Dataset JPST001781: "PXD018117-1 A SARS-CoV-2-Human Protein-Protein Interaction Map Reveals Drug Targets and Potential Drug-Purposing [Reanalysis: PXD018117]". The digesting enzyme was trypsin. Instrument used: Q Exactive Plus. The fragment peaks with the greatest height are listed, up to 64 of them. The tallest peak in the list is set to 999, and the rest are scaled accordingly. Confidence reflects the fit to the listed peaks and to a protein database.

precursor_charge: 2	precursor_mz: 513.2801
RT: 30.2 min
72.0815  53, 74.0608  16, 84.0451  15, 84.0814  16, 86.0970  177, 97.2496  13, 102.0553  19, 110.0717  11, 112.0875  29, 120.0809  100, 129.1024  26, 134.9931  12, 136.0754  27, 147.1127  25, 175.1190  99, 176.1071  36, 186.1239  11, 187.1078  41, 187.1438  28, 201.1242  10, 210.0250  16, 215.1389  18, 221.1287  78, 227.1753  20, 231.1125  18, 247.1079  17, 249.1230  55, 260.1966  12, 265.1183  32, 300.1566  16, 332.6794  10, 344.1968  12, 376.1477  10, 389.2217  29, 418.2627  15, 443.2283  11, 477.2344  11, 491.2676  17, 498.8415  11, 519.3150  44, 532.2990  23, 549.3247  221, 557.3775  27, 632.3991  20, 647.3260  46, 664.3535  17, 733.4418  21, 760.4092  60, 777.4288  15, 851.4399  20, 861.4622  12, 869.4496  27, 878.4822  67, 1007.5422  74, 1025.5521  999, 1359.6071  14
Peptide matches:
#1 FTIDAFRR, 0.99
Mods: none
Elemental formula: C47H72N14O12
Theoretical neutral mass: 1024.5454 Da
Mass error: +0.2 ppm
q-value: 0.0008
Residues the ladder does not order: A5-R7
Ions assigned:
  175.1190 y1
  549.3247 y4
  664.3535 y5
  332.6794 y5++
  777.4288 y6
  389.2217 y6++
  878.4822 y7
  249.1230 b2
  477.2344 b4
  851.4399 b7
  532.2990 y4-NH3
  647.3260 y5-NH3
  760.4092 y6-NH3
  861.4622 y7-NH3
  231.1125 b2-H2O
  344.1968 b3-H2O
  221.1287 a2
  1025.5521 p
  300.1566 int. IDA
  74.0608 imm. T
  86.0970 imm. L/I
  112.0875 imm. R-NH3
  120.0809 imm. F